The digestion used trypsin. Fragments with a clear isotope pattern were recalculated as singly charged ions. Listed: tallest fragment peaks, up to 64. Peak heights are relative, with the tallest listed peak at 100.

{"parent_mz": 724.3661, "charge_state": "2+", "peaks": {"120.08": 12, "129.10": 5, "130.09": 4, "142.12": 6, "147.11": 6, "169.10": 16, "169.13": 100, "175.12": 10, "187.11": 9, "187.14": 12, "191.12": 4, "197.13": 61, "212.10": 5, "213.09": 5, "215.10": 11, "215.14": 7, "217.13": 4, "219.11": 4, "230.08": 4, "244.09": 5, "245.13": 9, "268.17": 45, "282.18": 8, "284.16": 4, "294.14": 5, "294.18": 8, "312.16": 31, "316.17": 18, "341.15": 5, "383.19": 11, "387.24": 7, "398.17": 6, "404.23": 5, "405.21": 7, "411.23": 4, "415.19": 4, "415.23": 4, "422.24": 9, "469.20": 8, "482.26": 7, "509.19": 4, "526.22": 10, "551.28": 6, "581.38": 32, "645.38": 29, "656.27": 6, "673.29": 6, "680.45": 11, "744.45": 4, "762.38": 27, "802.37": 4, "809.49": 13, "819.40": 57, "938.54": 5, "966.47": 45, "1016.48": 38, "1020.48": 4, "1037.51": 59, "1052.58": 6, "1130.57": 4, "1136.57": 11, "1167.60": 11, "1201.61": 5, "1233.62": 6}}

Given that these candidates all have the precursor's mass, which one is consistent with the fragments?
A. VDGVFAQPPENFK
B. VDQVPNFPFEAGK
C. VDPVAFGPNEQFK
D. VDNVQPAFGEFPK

Answer: C
Totals of matched b and y ions: 4 for A, 4 for B, 14 for C and 3 for D.

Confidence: 0.99
Peak annotations:
  120.08 imm F
  129.10 y1-18
  130.09 y1-17
  147.11 y1
  187.11 a2
  215.10 b2
  268.17 internal PVA
  284.16 a3
  294.14 b3-18
  294.18 y2
  312.16 b3
  341.15 internal PNE
  383.19 internal DPVA
  404.23 y3-18
  405.21 y3-17
  411.23 b4
  415.23 internal PVAF
  422.24 y3
  469.20 internal PNEQ
  482.26 b5
  551.28 y4
  762.38 y6
  802.37 y7-17
  819.40 y7
  966.47 y8
  1020.48 y9-17
  1037.51 y9
  1136.57 y10
  1233.62 y11